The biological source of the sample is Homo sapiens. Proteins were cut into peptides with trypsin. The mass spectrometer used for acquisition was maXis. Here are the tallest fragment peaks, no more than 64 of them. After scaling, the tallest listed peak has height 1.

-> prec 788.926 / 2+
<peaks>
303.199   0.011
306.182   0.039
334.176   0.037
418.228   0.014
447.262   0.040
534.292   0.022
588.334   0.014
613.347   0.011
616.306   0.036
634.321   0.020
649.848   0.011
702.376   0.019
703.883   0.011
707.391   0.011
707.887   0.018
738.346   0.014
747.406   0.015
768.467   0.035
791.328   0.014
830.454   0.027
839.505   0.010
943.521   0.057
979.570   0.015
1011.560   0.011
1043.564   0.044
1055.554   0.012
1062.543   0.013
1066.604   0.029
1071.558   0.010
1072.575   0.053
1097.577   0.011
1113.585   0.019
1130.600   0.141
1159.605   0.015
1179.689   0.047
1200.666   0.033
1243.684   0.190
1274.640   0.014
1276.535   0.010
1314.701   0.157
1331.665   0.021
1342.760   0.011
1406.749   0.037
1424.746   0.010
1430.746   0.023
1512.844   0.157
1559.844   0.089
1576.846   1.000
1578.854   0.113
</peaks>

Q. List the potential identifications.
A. [Carbamidomethyl]-IYISGM[Oxidation]APRPSLAK (confidence 85%)

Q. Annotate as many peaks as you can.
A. [(1576.846, "prec"), (1243.684, "y12"), (1130.600, "y11"), (1179.689, "y12-64"), (1043.564, "y10"), (447.262, "b3"), (306.182, "a2"), (1406.749, "y13"), (334.176, "b2"), (768.467, "y7"), (1066.604, "y11-64"), (1430.746, "b13"), (534.292, "b4"), (1113.585, "y11-17"), (1159.605, "b10"), (979.570, "y10-64"), (738.346, "b6"), (1062.543, "b9"), (613.347, "y12-18^2+"), (703.883, "y13^2+"), (839.505, "y8")]

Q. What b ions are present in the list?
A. b2, b3, b4, b6, b9, b10 and b13.

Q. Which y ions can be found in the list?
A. y7, y8, y10, y11, y12 and y13.

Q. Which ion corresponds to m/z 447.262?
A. Assignment for m/z 447.262: b3, i.e. the first 3 residues (IYI), charge 1+.